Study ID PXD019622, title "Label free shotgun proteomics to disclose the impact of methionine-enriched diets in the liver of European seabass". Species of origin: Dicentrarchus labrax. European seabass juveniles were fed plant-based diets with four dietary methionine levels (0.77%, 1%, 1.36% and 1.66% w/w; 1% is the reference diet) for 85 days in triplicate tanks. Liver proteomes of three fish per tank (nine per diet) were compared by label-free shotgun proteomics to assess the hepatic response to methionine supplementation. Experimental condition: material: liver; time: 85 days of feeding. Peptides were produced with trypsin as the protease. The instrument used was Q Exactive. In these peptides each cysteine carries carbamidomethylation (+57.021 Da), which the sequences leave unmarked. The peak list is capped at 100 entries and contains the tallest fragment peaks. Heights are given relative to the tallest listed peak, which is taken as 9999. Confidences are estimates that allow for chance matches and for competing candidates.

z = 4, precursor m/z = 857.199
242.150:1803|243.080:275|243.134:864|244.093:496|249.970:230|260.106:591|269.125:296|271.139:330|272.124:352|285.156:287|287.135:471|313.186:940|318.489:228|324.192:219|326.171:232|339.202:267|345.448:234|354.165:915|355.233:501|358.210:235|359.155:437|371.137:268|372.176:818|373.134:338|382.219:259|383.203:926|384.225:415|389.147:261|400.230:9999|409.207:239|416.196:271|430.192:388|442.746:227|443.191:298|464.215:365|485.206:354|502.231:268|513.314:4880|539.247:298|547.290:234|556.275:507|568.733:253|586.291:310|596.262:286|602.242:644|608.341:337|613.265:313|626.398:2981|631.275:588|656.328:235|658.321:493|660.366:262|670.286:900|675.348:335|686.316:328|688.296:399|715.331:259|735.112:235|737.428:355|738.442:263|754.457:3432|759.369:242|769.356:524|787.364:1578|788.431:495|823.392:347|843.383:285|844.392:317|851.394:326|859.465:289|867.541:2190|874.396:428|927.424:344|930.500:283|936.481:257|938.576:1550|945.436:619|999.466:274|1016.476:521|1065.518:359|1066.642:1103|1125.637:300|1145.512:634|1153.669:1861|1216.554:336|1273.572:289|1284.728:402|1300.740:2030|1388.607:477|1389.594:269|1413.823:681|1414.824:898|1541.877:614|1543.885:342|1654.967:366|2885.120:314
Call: ELEMQGVSAAEAGDLQAALQLFSQAIQILPQR
How sure: high, 99%
Calculated mass: 3424.7661 Da; Explained intensity: 80%; Bond coverage: 24 of 31; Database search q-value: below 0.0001; Source protein: Tetratricopeptide repeat protein 36 (ttc36, A0A8C4DHZ3); Position in protein: 49-80; Organism: Dicentrarchus labrax; Observed mass: 3424.767 Da; Residues the ladder does not order: E1-L2, M4-Q5, L15-A18, P30-R32
Matched peaks: y3+ 400.230, y4+ 513.314, y5+ 626.398, y6+ 754.457, y7+ 867.541, y8+ 938.576, y9+ 1066.642, y10+ 1153.669, y11+ 1300.740, y12+ 1413.823, y13+ 1541.877, y14+ 1654.967, b2+ 243.134, b3+ 372.176, b5+ 631.275, b6+ 688.296, b7+ 787.364, b8+ 874.396, b9+ 945.436, b10+ 1016.476, b11+ 1145.512, b12+ 1216.554, b13+ 1273.572, b14+ 1388.607, y3-H2O+ 382.219, y3-NH3+ 383.203, y6-NH3+ 737.428, b3-H2O+ 354.165, b4-H2O+ 485.206, b5-H2O+ 613.265, b6-H2O+ 670.286, b7-H2O+ 769.356, b9-H2O+ 927.424, a7+ 759.369, internal LQ 242.150, internal AGD 244.093, internal MQ 260.106, internal SQA-H2O 269.125, internal QAA 271.139, internal AAE 272.124, internal QGV 285.156, internal SQA 287.135, internal LQA 313.186, internal LPQ 339.202, internal LQL 355.233, internal SAAE 359.155, internal EMQ-H2O 371.137, internal EAGD 373.134, internal LQAA 384.225, internal EMQ 389.147, internal MQGV 416.196, internal LEMQ 502.231, y12+ M+1 1414.824